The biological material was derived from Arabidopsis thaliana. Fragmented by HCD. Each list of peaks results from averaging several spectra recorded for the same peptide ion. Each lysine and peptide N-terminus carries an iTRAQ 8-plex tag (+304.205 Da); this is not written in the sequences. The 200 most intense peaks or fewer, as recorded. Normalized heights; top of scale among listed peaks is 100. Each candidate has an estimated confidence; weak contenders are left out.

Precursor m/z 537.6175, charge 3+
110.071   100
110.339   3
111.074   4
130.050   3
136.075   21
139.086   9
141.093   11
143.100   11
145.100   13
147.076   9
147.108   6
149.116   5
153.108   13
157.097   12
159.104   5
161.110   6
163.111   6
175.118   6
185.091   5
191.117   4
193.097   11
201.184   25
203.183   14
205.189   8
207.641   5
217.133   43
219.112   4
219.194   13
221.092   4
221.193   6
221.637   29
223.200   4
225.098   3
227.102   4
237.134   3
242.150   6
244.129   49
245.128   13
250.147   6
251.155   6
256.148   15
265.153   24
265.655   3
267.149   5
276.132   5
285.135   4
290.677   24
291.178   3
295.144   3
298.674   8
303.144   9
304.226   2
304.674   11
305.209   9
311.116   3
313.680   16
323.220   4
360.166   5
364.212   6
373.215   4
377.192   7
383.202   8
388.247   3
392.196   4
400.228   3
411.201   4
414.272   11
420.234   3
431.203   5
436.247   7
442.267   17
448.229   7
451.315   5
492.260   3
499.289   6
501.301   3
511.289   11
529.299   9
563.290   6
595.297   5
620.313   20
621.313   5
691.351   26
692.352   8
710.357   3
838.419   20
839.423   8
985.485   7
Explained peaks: [(147.076, "y1"), (244.129, "y2"), (400.228, "y3"), (563.290, "y4"), (620.313, "y5"), (691.351, "y6"), (838.419, "y7"), (985.485, "y8"), (442.267, "b1"), (221.637, "b1(2+)"), (529.299, "b2"), (265.153, "b2(2+)"), (313.680, "b3(2+)"), (130.050, "y1-NH3"), (227.102, "y2-NH3"), (383.202, "y3-NH3"), (411.201, "y7-NH3(2+)"), (511.289, "b2-H2O"), (256.148, "b2-H2O(2+)"), (304.674, "b3-H2O(2+)"), (414.272, "a1"), (501.301, "a2"), (157.097, "int. SP-CO"), (185.091, "int. SP"), (191.117, "int. FA-CO"), (193.097, "int. GY-CO"), (217.133, "int. PF-CO"), (219.112, "int. FA"), (221.092, "int. GY"), (245.128, "int. PF"), (267.149, "int. FF-CO"), (276.132, "int. FAG"), (295.144, "int. FF"), (377.192, "int. GYR"), (392.196, "int. PFF"), (448.229, "int. AGYR"), (110.071, "imm. H"), (136.075, "imm. Y"), (305.209, "tag ion"), (111.074, "imm. H M+1"), (265.655, "b2(2+) M+1"), (621.313, "y5 M+1"), (692.352, "y6 M+1"), (839.423, "y7 M+1")]
Shortlist:
- HSPFFAGYRPQ [very high]
Modifications: only the fixed ones; Intensity explained: 66%; Bond coverage: 10 of 10; Residues the ladder does not order: none